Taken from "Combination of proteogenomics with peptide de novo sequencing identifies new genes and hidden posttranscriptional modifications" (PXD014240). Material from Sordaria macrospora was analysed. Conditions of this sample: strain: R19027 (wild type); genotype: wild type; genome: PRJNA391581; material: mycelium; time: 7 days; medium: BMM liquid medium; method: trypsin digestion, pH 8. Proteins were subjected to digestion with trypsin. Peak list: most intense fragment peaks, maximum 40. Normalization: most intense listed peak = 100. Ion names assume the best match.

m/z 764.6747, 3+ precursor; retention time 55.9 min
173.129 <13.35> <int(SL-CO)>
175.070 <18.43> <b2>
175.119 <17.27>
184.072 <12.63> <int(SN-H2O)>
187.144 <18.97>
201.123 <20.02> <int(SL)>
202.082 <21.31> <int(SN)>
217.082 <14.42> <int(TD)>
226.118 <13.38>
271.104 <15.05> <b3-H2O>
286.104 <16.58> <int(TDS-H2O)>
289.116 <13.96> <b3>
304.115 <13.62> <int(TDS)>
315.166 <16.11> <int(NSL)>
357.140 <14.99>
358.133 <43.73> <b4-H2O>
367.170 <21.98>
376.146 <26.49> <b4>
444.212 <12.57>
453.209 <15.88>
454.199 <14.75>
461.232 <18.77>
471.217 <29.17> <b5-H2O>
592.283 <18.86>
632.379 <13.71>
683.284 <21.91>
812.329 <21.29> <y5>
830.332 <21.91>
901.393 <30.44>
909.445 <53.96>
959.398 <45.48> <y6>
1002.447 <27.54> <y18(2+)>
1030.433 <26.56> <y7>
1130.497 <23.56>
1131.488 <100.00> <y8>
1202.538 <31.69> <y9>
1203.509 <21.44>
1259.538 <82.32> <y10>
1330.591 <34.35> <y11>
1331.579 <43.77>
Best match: SSNSLVTDSAAGATAFSC(gsh)GLK
Probability correct: 85%
Could also be: something unlisted (confidence 15%)
Formula: C92H150N26O38S2; Mass error: -1.0 ppm; Matched intensity: 62%; Cleavages seen: 10 of 20; Protein match: Alkaline phosphatase (SMACR_01952, A0A8S8ZLL2); Location: 142-162; Species: Sordaria macrospora; Precursor neutral mass: 2291.002 Da